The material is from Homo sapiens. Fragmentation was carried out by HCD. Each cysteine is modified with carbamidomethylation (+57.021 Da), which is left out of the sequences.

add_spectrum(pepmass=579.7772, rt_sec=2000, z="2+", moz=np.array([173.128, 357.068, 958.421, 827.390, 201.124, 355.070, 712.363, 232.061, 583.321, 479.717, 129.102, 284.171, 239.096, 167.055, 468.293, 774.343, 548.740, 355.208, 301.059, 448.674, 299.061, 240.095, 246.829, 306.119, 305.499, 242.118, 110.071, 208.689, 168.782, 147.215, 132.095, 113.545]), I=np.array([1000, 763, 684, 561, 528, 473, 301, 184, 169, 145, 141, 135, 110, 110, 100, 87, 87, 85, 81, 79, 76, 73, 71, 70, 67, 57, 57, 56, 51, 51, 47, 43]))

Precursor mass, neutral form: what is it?
Multiplying (m/z − 1.00728) by 2 gives a neutral mass of 1157.540 Da.

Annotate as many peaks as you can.
y(2) at 284.17, y(3) at 355.21, y(4) at 468.29, y(5) at 583.32, y(6) at 712.36, y(7) at 827.39, y(8) at 958.42, y(8)^2 at 479.72, b(2) at 201.12, y(1)-H2O at 129.10, a(2) at 173.13, imm H at 110.07

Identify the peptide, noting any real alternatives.
1) SLMDEDIAHK (0.99)

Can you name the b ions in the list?
b2.